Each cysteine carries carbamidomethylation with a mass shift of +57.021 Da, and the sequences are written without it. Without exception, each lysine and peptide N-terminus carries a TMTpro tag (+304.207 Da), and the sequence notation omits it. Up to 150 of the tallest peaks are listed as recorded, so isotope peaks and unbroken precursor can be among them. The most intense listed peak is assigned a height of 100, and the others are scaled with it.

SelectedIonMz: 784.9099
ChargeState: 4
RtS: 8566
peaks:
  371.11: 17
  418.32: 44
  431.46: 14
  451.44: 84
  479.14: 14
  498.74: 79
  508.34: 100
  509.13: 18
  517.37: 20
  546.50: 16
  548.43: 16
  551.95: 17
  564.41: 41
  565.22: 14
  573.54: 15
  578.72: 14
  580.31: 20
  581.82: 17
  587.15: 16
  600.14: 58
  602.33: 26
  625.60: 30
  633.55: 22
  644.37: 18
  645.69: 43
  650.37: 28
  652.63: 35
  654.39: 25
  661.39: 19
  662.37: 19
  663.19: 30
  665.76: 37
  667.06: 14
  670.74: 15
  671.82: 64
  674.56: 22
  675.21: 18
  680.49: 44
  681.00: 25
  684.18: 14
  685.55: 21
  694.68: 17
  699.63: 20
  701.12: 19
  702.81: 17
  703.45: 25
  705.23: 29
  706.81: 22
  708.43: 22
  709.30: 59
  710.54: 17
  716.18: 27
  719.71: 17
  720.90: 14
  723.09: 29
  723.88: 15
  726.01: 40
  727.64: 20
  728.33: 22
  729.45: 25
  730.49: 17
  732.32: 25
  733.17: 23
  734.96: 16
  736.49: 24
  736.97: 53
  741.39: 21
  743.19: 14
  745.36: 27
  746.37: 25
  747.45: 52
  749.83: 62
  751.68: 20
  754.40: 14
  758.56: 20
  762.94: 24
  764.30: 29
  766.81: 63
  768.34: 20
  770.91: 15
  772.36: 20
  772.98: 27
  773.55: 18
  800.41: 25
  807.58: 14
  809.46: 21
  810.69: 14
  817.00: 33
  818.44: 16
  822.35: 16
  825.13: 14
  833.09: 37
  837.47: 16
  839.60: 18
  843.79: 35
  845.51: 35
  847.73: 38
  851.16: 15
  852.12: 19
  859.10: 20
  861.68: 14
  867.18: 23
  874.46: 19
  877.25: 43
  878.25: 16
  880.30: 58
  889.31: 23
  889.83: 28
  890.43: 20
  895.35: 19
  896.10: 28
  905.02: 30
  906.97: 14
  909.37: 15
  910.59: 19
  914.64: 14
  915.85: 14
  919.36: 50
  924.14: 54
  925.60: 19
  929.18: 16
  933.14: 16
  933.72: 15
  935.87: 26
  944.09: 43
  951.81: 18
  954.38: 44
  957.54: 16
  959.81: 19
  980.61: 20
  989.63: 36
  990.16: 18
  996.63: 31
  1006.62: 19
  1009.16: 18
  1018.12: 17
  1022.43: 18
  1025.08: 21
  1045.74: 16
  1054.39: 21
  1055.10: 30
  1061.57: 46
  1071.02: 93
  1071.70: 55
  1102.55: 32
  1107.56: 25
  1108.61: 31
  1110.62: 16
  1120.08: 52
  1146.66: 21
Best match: NLELSQIQEIVDCMYPVEYGK
Reliability: 99%
PTMs: only the fixed ones
Formula: C127[13C]14H224N28[15N]4O43S2
Calculated monoisotopic mass: 3135.6118 Da
Precursor mass error: -0.4 ppm
Intensity explained: 16%
Cleavages seen: 11 of 20
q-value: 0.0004
From protein: cGMP-dependent protein kinase 1 (Prkg1, P0C605)
Residues: 106-126
Species: Mus musculus
Precursor neutral mass: 3135.610 Da
Peak identities:
mz,ion
451.44,y(1)+
508.34,y(2)+
800.41,y(4)+
996.63,y(6)+
833.09,y(11)++
889.83,y(12)++
954.38,y(13)++
1018.12,y(14)++
661.39,b(3)+
861.68,b(5)+
736.97,b(10)++
924.14,b(13)++
1071.02,b(15)++
989.63,b(6)+ or b(14)++

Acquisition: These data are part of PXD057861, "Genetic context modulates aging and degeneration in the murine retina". Sample from Mus musculus. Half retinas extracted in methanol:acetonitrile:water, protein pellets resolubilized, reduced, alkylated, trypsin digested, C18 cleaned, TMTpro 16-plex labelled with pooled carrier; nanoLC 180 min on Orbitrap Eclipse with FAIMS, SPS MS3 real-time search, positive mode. The sample: material: retina; mixed conditions: nine mouse strains at 4, 12 and 18 months, both sexes, plus pooled carrier channel. Protease for the digest: trypsin. The instrument was Orbitrap Eclipse, and the fragmentation method was CID. Fragment masses are of low resolution, good to about 0.5 m/z.